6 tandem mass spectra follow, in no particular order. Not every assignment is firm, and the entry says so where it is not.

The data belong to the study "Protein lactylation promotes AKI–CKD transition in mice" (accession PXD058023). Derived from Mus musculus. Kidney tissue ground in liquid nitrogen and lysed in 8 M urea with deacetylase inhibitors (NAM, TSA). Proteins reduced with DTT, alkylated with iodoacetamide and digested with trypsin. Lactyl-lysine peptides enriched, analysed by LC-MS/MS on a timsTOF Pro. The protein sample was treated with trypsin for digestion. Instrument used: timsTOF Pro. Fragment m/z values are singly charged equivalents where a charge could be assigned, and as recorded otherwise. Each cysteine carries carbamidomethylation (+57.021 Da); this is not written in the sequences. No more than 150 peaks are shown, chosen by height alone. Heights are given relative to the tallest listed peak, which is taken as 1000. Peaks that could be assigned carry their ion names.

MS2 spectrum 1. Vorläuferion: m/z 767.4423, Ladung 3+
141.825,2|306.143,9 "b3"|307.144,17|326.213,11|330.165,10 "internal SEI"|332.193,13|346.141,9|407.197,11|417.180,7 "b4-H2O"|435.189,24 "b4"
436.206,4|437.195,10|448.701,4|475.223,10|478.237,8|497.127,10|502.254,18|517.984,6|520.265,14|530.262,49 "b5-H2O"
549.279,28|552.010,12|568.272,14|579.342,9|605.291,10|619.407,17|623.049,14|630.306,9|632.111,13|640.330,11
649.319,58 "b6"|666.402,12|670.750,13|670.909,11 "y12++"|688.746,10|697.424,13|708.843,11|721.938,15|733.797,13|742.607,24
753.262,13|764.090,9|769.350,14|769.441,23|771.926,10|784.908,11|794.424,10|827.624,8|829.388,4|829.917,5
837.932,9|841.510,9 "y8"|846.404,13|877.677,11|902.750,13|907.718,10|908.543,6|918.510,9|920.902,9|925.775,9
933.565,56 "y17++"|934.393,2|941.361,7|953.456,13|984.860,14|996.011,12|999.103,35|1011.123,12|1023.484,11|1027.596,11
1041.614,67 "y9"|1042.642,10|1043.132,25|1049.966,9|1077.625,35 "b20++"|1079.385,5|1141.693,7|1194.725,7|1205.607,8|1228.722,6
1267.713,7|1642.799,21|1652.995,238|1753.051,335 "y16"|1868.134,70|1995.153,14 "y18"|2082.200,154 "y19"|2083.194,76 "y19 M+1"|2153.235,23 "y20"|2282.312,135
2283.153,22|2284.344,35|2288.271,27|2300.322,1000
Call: FASEITPITISVK(+72.02)GKPDVVVK - 0.15; or FASEITPITISVKGKPDVVVK(+72.02) - 0.10; or FASEITPITISVKGK(+72.02)PDVVVK - 0.10
The peaks do not settle the modification site.

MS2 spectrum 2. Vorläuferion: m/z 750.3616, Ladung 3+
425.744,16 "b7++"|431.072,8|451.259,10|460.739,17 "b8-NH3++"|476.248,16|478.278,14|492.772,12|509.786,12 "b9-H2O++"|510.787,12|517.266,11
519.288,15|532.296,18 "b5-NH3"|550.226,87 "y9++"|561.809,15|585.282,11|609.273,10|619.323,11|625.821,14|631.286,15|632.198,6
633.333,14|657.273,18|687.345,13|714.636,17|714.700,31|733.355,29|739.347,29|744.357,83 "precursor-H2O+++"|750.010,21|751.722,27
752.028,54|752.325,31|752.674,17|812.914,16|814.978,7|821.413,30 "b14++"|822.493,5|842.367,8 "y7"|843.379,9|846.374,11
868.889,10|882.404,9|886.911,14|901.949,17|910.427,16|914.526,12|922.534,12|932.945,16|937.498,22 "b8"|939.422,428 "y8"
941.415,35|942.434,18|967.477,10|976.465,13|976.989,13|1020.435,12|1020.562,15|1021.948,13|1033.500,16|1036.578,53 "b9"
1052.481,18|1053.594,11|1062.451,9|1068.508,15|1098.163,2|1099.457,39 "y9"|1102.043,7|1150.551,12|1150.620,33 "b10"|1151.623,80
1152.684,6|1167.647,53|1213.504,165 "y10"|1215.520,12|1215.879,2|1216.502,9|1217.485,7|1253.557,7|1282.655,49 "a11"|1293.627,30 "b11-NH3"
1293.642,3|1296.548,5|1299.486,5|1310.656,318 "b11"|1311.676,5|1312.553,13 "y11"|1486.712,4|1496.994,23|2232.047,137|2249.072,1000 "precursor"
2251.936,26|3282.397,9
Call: NALIHK(+86.04)SSVNCPFSSQDMK - 0.35

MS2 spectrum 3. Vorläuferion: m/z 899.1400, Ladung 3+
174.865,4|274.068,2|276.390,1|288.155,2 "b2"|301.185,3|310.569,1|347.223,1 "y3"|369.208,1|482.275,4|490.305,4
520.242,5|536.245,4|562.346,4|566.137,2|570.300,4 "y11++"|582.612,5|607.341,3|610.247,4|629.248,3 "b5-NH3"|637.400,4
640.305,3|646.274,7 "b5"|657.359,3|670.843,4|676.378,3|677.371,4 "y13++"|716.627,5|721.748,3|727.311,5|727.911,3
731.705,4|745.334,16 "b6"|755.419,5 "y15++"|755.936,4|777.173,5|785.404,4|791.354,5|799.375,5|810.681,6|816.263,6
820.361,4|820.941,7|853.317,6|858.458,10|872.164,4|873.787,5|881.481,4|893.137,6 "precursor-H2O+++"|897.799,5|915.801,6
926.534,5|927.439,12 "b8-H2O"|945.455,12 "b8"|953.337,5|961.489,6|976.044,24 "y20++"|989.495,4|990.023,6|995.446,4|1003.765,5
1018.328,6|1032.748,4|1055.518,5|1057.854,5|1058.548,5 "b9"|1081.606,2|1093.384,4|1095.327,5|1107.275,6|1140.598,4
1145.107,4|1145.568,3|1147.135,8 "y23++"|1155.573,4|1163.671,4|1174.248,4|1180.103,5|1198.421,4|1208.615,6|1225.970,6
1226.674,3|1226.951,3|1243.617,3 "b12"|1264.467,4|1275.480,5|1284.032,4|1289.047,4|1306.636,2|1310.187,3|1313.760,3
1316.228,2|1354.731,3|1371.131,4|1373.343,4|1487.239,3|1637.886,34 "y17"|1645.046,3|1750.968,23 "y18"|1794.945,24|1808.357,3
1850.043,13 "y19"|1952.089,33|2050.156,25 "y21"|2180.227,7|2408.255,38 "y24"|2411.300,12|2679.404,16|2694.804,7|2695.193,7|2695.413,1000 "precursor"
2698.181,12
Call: SK(+72.02)DDQVTVIGAGVTLHEALAAAESLK - 0.40

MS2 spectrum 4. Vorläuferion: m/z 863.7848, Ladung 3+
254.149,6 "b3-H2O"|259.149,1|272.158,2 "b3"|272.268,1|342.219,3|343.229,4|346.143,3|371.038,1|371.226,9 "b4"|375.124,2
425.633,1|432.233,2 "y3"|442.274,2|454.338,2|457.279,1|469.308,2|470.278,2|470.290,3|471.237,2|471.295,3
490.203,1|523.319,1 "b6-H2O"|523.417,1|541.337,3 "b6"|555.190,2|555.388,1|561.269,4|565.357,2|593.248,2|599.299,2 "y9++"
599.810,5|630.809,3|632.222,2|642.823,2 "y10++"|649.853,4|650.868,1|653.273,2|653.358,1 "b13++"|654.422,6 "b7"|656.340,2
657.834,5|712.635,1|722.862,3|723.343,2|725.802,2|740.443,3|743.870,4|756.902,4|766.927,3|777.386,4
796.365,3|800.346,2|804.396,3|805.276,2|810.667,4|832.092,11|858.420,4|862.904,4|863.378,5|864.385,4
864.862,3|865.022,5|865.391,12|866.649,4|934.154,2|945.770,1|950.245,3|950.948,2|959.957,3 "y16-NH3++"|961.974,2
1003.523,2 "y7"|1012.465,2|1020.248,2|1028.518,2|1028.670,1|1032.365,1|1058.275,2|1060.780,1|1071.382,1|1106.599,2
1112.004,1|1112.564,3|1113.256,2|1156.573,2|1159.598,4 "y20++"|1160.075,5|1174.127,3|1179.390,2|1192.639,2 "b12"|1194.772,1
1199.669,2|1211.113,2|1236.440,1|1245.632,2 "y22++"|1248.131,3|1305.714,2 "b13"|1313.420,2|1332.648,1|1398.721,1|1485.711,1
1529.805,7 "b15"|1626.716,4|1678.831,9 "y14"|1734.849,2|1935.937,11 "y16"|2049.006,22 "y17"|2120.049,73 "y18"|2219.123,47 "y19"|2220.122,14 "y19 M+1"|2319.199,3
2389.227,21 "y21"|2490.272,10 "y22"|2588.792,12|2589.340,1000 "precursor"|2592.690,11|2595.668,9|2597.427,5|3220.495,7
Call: VTAVVALQEGHSLSHGDLK(+86.04)EWAR - 0.25

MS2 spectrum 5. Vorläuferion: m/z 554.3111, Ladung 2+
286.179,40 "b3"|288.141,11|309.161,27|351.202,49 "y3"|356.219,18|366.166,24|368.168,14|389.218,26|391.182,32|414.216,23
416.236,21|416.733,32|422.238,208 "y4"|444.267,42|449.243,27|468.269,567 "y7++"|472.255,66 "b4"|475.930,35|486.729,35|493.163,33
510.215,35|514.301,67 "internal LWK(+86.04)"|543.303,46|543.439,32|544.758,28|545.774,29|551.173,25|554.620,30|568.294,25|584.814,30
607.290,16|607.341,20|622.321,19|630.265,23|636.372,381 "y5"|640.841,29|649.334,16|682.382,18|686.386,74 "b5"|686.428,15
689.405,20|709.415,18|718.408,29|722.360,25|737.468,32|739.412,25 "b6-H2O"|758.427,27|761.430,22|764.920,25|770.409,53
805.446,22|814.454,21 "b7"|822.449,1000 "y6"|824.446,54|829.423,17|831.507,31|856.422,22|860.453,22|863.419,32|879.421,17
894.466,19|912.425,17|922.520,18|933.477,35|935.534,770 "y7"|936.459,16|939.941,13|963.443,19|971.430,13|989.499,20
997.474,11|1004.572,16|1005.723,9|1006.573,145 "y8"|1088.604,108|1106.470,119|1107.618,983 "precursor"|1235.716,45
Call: TALWK(+86.04)AGFK - 0.90

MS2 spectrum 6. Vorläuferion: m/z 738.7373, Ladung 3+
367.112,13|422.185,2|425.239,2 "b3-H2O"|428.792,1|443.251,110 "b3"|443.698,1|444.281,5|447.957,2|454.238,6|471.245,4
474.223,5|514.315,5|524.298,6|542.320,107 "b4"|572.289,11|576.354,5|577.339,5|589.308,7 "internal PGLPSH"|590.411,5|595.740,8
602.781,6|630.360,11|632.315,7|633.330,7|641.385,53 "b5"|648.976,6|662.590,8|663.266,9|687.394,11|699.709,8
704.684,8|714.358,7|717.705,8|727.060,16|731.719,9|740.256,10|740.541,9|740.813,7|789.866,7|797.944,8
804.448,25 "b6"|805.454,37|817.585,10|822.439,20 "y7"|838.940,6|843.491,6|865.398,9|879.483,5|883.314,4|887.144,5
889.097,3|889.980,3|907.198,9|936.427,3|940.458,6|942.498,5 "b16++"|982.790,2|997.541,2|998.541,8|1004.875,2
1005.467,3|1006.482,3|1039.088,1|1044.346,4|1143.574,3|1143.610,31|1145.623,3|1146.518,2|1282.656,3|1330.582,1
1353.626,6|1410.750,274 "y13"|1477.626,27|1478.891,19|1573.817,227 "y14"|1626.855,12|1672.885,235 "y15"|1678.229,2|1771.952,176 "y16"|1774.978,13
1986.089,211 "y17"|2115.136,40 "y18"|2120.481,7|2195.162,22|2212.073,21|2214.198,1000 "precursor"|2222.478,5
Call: VEK(+86.04)VVYPGLPSHPQHELAK - 0.40